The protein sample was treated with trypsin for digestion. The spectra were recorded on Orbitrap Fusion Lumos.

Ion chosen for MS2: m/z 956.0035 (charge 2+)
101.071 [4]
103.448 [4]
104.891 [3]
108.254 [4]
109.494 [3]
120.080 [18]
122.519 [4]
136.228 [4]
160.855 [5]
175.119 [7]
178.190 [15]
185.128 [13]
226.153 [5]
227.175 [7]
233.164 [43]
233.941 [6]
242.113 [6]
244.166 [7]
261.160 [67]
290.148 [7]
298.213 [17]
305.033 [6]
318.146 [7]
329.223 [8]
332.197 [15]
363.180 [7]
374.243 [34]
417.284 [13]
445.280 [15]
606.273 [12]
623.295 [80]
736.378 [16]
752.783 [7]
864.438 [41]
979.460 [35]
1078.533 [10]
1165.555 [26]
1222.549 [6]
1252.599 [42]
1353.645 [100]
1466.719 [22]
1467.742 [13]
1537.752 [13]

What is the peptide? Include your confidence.
#1 FLLAITSSVDQIPYGMR, very strong

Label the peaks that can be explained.
immonium Q (101.071), immonium F (120.080), y1 (175.119), internal-LA (185.128), internal-LL (227.175), a2 (233.164), b2 (261.160), internal-LLA (298.213), internal-PYG (318.146), y3 (363.180), b3 (374.243), a4 (417.284), b4 (445.280), y5-17 (606.273), y5 (623.295), y6 (736.378), y7 (864.438), y8 (979.460), y9 (1078.533), y10 (1165.555), y11 (1252.599), y12 (1353.645), y13 (1466.719), y14 (1537.752)

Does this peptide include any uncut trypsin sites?
It has none.

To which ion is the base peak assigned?
The signal at m/z 1353.645 corresponds to y12, namely the last 12 residues (TSSVDQIPYGMR), charge 1+.